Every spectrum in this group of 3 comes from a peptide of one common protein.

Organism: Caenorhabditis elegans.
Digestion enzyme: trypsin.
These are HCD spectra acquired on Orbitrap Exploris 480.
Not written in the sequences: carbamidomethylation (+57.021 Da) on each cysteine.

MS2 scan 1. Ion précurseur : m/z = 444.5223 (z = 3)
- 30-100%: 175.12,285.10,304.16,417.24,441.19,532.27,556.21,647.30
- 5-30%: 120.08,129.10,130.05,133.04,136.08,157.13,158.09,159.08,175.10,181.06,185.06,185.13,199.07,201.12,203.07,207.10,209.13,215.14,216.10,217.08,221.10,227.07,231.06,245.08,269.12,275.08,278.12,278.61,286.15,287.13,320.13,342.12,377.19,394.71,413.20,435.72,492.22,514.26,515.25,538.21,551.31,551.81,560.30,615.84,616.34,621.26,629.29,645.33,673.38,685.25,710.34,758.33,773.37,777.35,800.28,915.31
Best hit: M[Oxidation]HGVDEDDLER (prob. 99%)
Peaks accounted for: y1-17 158.09; y1 175.12; int(DD-28) 203.07; y3^2 209.13; int(DE-28) 217.08; b2-64 221.10; int(DE-18) 227.07; int(DD) 231.06; int(DE) 245.08; b3-64 278.12; b5^2 278.61; b2 285.10; y2-18 286.15; y2-17 287.13; y2 304.16; b3 342.12; b4-64 377.19; a4 413.20; y3 417.24; b4 441.19; b5-64 492.22; y4-18 514.26; y4-17 515.25; y4 532.27; b5-18 538.21; b5 556.21; b6-64 621.26; y5-18 629.29; y5 647.30; b6 685.25; y6-18 758.33; b7 800.28; b8 915.31

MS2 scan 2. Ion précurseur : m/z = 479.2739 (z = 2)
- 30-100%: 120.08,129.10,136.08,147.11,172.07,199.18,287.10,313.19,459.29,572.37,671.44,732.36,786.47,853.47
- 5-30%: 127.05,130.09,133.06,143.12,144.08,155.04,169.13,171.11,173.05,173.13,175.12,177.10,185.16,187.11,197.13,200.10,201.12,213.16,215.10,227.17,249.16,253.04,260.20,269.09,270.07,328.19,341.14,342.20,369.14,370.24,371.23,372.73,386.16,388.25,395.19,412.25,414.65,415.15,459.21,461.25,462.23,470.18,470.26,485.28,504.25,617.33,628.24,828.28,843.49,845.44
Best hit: NGDVIAQIK (prob. 99%)
Peaks accounted for: y1-18 129.10; y1-17 130.09; a2 144.08; y1 147.11; b2-17 155.04; b2 172.07; int(GD) 173.05; int(VI-28) 185.16; int(DV-28) 187.11; int(AQ) 200.10; int(VI) 213.16; int(DV) 215.10; y2 260.20; b3-18 269.09; b3-17 270.07; b3 287.10; int(IAQ) 313.19; int(DVI) 328.19; b4-17 369.14; y3-18 370.24; y3-17 371.23; b4 386.16; y3 388.25; int(VIAQ) 412.25; y4 459.29; p-18^2 470.26; y5 572.37; y6 671.44; y7 786.47; y8 843.49

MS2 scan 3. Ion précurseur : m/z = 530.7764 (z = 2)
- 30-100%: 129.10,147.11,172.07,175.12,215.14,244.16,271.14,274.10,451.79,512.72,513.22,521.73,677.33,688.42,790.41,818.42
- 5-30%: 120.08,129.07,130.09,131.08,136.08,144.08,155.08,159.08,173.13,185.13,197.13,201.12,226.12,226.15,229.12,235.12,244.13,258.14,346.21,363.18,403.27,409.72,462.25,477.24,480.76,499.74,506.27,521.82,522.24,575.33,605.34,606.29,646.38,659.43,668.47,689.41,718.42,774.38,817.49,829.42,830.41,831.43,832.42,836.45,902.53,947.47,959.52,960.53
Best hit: NGVLAEMAQK (prob. 99%)
Peaks accounted for: y1-18 129.10; y1-17 130.09; a2 144.08; y1 147.11; b2 172.07; y2-17 258.14; b3 271.14; y3 346.21; y4 477.24; y5 606.29; y6 677.33; y7 790.41

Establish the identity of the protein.
DUF1308 domain-containing protein (CELE_F33G12.3, Q19987).

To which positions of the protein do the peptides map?
MHGVDEDDLER (1-11), NGDVIAQIK (132-140), NGVLAEMAQK (160-169).

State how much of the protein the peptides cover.
Sequence coverage: 30/403 residues, 7%.